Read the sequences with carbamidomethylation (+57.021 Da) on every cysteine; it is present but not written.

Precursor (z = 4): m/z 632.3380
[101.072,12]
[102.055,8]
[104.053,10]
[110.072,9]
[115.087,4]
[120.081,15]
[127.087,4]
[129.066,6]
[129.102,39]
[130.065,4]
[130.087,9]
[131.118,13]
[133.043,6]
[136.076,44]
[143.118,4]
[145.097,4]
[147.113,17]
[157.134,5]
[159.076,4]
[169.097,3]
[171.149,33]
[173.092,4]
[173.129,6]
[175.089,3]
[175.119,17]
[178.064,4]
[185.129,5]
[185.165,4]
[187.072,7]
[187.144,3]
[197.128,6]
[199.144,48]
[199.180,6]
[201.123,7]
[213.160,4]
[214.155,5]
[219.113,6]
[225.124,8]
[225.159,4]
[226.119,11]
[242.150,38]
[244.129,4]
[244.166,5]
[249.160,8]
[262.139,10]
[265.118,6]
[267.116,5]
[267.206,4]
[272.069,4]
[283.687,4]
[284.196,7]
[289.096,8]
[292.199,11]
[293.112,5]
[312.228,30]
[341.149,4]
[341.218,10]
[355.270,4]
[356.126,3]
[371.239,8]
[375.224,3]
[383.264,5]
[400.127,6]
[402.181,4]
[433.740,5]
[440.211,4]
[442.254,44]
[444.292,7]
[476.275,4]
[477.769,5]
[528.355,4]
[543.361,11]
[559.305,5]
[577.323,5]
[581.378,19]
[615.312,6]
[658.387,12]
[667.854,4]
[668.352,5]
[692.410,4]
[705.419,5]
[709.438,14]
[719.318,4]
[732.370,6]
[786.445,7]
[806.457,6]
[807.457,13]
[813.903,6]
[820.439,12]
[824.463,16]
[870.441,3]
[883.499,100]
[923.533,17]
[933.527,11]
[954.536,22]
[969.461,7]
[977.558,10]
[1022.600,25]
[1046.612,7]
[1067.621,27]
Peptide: KKVTAMQLYECQLIDKTTLDK [99%]
PTMs: only the fixed ones
Theoretical neutral mass: 2525.3233 Da
From protein: Desmoplakin (DSP, P15924)
Position in protein: 1973-1993
Taxon: Homo sapiens
Peak annotations:
  101.072 immonium Q
  102.055 immonium E
  104.053 immonium M
  129.102 b2^2
  130.087 y1-NH3
  133.043 immonium C(cam)
  136.076 immonium Y
  147.113 y1
  244.129 y2-H2O
  262.139 y2
  375.224 y3
  402.181 CQL internal
  442.254 b8-NH3^2
  476.275 y4
  528.355 b5
  559.305 y5-H2O
  577.323 y5
  667.854 y11^2
  668.352 y11^2 M+1
  705.419 y6
  732.370 y12^2
  813.903 y13^2
  820.439 y7
  870.441 y14^2
  883.499 b8-NH3
  933.527 y8
  1046.612 y9

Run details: Sample origin: Homo sapiens. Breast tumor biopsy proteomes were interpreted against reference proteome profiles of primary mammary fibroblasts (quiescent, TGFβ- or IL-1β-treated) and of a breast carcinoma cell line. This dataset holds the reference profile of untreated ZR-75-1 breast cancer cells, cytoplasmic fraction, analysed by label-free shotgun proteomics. Sample conditions: strain: ZR-75-1; material: cultured breast cancer cells; health: breast carcinoma cell line; method: label-free LC-MS/MS, Q Exactive. The digesting enzyme was trypsin. Spectra were acquired by HCD fragmentation.